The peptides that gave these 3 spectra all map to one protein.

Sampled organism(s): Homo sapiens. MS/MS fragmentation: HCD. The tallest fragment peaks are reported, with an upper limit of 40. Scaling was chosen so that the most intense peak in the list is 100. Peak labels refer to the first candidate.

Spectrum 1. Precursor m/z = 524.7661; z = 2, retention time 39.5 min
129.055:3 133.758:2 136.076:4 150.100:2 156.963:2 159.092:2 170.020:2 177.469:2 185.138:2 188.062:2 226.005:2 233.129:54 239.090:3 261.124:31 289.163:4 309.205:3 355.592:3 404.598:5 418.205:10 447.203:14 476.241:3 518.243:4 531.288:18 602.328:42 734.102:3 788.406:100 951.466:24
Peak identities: 289.163 -> y2 +NR; 418.205 -> y3 +E; 531.288 -> y4 +L; 602.328 -> y5 +A; 788.406 -> y6 +W; 951.466 -> y7 +Y; 476.241 -> y7^2; 261.124 -> b2 +PY; 447.203 -> b3 +W; 518.243 -> b4 +A; 233.129 -> a2; 136.076 -> imm(Y); 159.092 -> imm(W)
Best match: PYWALENR - 99%

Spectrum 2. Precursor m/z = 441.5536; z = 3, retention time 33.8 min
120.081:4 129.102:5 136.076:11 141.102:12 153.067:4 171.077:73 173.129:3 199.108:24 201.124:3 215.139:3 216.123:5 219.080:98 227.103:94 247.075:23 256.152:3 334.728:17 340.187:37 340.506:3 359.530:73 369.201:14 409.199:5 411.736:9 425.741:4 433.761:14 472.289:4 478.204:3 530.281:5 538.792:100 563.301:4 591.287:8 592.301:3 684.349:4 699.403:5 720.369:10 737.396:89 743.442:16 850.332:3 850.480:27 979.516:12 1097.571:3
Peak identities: 256.152 -> y4^2; 737.396 -> y6 +PE; 369.201 -> y6^2; 850.480 -> y7 +I; 425.741 -> y7^2; 979.516 -> y8 +E; 538.792 -> y9^2 +P; 359.530 -> y9^3; 247.075 -> b2 +DM; 129.102 -> y1-18; 720.369 -> y6-17; 530.281 -> y9-17^2; 219.080 -> a2; 199.108 -> int(PE-28); 227.103 -> int(PE); 340.187 -> int(PEI); 478.204 -> int(PENH); 591.287 -> int(PENHL)
Best match: DMPEIPENHLK - 99%

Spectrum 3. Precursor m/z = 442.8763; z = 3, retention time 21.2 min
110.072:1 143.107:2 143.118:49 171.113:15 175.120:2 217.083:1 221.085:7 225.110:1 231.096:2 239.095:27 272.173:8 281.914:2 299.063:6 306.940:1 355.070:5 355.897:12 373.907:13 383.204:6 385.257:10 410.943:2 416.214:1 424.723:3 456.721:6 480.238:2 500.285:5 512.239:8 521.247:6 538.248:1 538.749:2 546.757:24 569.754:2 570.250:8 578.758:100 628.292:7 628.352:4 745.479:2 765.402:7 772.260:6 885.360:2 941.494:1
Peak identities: 175.120 -> y1 +R; 272.173 -> y2 +P; 385.257 -> y3 +L; 500.285 -> y4 +D; 765.402 -> y6 +HQ; 383.204 -> y6^2; 456.721 -> y7^2 +M(+15.99); 521.247 -> y8^2 +E; 578.758 -> y9^2 +D; 628.292 -> y10^2 +V; 171.113 -> b2 +AV; 424.723 -> y7-64^2; 512.239 -> y8-18^2; 546.757 -> y9-64^2; 569.754 -> y9-18^2; 570.250 -> y9-17^2; 143.118 -> a2; 110.072 -> imm(H)
Best match: AVDEM(+15.99)HQDLPR - 99%

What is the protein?
Bestrophin-1 (BEST1, O76090).

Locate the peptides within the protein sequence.
AVDEMHQDLPR (321-331), DMPEIPENHLK (543-553), PYWALENR (573-580).

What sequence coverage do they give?
Coverage 5% (30/585 residues).